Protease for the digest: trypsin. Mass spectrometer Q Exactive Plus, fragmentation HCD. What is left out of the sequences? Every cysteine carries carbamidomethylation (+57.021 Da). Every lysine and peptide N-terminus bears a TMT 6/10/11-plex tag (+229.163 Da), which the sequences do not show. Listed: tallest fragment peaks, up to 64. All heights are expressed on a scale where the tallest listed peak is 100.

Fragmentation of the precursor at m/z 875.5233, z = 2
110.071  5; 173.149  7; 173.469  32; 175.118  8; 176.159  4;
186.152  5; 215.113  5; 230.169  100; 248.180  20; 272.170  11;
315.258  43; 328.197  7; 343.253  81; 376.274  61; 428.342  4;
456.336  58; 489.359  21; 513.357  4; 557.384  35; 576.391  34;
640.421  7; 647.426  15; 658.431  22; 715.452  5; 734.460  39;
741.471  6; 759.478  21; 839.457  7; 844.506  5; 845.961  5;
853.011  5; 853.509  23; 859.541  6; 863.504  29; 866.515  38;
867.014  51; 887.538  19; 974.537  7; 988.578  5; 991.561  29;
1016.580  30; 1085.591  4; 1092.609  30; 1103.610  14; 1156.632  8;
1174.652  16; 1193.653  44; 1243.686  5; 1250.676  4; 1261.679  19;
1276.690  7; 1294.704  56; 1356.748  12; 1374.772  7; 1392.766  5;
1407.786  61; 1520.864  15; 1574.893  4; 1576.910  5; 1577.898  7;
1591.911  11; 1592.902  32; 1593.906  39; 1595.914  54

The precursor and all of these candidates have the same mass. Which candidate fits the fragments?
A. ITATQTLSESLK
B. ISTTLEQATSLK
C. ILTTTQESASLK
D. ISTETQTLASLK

Candidate C: ILTTTQESASLK.

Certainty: high, 99%
Labelled peaks: tag ion (230.169) | a1 (315.258) | b1 (343.253) | y1 (376.274) | a2 (428.342) | b2 (456.336) | y2 (489.359) | b3 (557.384) | y3 (576.391) | b4-H2O (640.421) | y4 (647.426) | b4 (658.431) | y5 (734.460) | b5-H2O (741.471) | b5 (759.478) | a6 (859.541) | y6 (863.504) | prec-H2O 2+ (866.515) | prec-NH3 2+ (867.014) | b6 (887.538) | y7-NH3 (974.537) | y7 (991.561) | b7 (1016.580) | y8 (1092.609) | b8 (1103.610) | b9-H2O (1156.632) | b9 (1174.652) | y9 (1193.653) | b10 (1261.679) | y10-H2O (1276.690) | y10 (1294.704) | b11-H2O (1356.748) | b11 (1374.772) | y11 (1407.786)